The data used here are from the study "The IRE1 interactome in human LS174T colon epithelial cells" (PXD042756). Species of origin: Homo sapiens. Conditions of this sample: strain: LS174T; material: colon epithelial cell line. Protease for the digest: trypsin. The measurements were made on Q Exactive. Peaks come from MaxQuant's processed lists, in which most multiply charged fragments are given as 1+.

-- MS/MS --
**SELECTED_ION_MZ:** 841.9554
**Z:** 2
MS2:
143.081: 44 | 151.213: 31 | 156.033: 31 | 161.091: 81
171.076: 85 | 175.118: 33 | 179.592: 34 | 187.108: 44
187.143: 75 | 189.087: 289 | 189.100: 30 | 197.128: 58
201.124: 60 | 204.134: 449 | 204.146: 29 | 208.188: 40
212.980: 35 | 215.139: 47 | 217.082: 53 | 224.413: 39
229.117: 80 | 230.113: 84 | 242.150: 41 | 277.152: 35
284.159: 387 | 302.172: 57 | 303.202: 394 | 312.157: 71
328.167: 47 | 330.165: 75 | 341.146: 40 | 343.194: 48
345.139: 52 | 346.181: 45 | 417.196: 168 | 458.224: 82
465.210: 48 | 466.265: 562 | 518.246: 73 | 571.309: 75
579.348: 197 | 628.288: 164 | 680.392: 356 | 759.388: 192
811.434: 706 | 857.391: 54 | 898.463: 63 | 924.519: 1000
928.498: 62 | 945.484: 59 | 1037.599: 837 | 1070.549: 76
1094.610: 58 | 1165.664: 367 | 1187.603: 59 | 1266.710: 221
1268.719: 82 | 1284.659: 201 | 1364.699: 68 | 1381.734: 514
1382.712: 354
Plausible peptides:
1. STLDTQLLMTLYVGK	0.99
Modified residues: none; Elemental formula: C75H127N17O24S; Theoretical neutral mass: 1681.8961 Da; Precursor mass error: +0.1 ppm; Matched intensity: 84%; From protein: Serine/threonine-protein kinase/endoribonuclease IRE2 (ERN2, Q76MJ5); Observed mass: 1681.896 Da; Order taken from the database: S1-T2, G14-K15
Matched peaks: 161.091: a2+; 171.076: b2-H2O+; 187.108: y2-NH3+; 187.143: internal TL-CO; 189.087: b2+; 197.128: internal TL-H2O; 201.124: internal LD-CO; 204.134: y2+; 215.139: internal TL; 217.082: internal DT; 229.117: internal LD; 230.113: internal TQ; 242.150: internal QL; 277.152: internal LY; 284.159: b3-H2O+; 302.172: b3+; 303.202: y3+; 312.157: internal TLD-H2O; 328.167: internal LMT-H2O; 330.165: internal TLD; 343.194: internal TQL; 345.139: internal DTQ; 346.181: internal LMT; 417.196: b4+; 458.224: internal LDTQ; 466.265: y4+; 518.246: b5+; 579.348: y5+; 628.288: b6-H2O+; 680.392: y6+; 759.388: b7+; 811.434: y7+; 924.519: y8+; 1037.599: y9+; 1165.664: y10+; 1266.710: y11+; 1364.699: y12-NH3+; 1381.734: y12+